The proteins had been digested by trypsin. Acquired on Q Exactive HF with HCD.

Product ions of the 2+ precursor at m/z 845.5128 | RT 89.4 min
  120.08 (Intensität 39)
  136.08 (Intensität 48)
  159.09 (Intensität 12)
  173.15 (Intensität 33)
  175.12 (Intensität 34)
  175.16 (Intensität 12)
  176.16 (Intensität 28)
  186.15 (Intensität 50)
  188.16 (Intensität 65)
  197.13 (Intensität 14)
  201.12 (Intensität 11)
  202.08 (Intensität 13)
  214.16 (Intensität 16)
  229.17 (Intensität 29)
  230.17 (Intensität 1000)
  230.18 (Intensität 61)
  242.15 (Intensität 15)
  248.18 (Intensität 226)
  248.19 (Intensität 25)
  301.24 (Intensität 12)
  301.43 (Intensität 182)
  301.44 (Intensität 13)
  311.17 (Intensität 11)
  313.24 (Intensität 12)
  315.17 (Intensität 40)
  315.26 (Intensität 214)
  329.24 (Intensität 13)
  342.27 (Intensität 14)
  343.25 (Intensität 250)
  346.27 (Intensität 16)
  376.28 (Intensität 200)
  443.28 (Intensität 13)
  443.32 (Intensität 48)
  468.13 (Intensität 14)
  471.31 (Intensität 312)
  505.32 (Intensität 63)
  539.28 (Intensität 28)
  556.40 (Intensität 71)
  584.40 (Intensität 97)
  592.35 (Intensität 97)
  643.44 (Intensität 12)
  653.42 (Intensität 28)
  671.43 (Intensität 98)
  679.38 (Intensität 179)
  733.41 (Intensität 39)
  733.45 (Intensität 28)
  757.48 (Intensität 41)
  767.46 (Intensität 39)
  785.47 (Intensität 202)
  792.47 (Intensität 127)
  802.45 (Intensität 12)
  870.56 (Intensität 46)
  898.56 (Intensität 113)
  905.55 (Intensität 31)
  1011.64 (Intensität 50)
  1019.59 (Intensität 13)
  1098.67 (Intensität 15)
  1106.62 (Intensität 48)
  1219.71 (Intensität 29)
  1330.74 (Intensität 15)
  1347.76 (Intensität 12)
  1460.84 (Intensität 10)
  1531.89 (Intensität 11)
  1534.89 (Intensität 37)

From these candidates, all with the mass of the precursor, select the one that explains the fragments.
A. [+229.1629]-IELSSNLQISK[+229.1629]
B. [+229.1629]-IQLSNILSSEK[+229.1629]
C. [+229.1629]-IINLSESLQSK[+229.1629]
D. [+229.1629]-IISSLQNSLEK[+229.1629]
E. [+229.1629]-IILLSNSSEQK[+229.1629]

Option B.

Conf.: secure
Peak identities: LS internal at 201.12; SN internal at 202.08; QL-CO internal at 214.16; whole tag at 230.17; QL internal at 242.15; LSN internal at 315.17; a1 at 315.26; b1 at 343.25; y1 at 376.28; a2 at 443.32; b2 at 471.31; y2 at 505.32; a3 at 556.40; b3 at 584.40; y3 at 592.35; a4 at 643.44; b4-H2O at 653.42; b4 at 671.43; y4 at 679.38; a5 at 757.48; b5-H2O at 767.46; b5 at 785.47; y5 at 792.47; a6 at 870.56; b6 at 898.56; y6 at 905.55; b7 at 1011.64; y7 at 1019.59; b8 at 1098.67; y8 at 1106.62; y9 at 1219.71; y10-NH3 at 1330.74; y10 at 1347.76